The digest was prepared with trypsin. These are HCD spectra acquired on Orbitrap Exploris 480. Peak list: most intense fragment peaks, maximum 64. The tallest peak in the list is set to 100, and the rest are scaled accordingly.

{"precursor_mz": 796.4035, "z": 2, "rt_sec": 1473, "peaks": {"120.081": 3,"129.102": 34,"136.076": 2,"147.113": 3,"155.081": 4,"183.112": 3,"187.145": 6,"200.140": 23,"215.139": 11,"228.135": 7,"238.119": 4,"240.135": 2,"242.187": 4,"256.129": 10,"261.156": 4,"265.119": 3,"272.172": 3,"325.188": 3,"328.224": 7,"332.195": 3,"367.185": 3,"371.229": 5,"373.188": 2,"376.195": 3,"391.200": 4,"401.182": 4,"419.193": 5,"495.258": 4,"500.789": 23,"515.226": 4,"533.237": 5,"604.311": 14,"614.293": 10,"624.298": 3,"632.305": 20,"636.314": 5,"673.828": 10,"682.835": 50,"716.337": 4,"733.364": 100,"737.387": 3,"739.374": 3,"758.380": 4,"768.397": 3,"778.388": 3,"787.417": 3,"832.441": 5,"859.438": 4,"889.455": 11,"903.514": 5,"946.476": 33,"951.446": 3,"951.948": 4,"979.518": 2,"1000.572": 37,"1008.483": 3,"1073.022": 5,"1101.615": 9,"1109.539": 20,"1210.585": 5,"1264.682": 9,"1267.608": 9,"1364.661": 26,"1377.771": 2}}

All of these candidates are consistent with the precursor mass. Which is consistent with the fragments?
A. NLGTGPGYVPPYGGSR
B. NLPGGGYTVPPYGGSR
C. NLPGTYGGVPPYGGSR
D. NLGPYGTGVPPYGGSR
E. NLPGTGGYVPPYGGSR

The peptide is NLPGTYGGVPPYGGSR (C).

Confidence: 99%
Identified fragments: 376.195 is y4, 636.314 is y6, 733.364 is y7, 832.441 is y8, 889.455 is y9, 946.476 is y10, 1109.539 is y11, 1210.585 is y12, 1267.608 is y13, 1364.661 is y14, 682.835 is y14++, 739.374 is y15++, 228.135 is b2, 325.188 is b3, 859.438 is b9, 716.337 is y7-NH3, 673.828 is y14-H2O++, 200.140 is a2, 155.081 is internal-PG, 238.119 is internal-PGT-H2O, 256.129 is internal-PGT, 265.119 is internal-TY, 419.193 is internal-PGTY, 533.237 is internal-PGTYGG, 136.076 is imm Y